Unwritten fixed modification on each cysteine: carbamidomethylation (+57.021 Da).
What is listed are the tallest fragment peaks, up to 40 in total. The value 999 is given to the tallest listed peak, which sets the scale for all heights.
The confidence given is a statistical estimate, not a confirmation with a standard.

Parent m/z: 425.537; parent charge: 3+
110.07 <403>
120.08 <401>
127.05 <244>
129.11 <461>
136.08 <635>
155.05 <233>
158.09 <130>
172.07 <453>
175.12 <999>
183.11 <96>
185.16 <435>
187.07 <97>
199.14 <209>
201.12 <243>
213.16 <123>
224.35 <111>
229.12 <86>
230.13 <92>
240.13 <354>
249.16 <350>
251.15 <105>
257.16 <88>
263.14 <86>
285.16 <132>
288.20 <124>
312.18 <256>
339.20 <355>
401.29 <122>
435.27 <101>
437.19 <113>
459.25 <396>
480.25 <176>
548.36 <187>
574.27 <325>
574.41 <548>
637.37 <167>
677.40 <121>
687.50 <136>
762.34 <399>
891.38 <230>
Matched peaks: 110.07 immonium H, 120.08 immonium F, 155.05 b2-NH3, 158.09 y1-NH3, 172.07 b2, 175.12 y1, 185.16 int LV-CO, 187.07 int EG, 201.12 int VE-CO, 213.16 int LV, 229.12 int VE, 230.13 y3++, 257.16 a3, 285.16 b3, 312.18 y2, 437.19 y7-H2O++, 459.25 y3, 574.27 y4, 762.34 y6, 891.38 y7
Best match: GNLVEGMDFHR, 99%
Formula: C54H83N17O17S | Share of listed intensity explained: 55% | Peptide ends: one end was not made by the enzyme

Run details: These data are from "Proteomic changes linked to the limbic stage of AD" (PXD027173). The sample originates from Homo sapiens. Sample details: material: brain tissue, entorhinal cortex; clinical group: Alzheimer's disease (Braak stage III-IV); extract: NAS-d3 chemical acetylation, unenriched peptides (global proteome and acetylome). Digestion was done with trypsin. Measured on Q Exactive HF (HCD).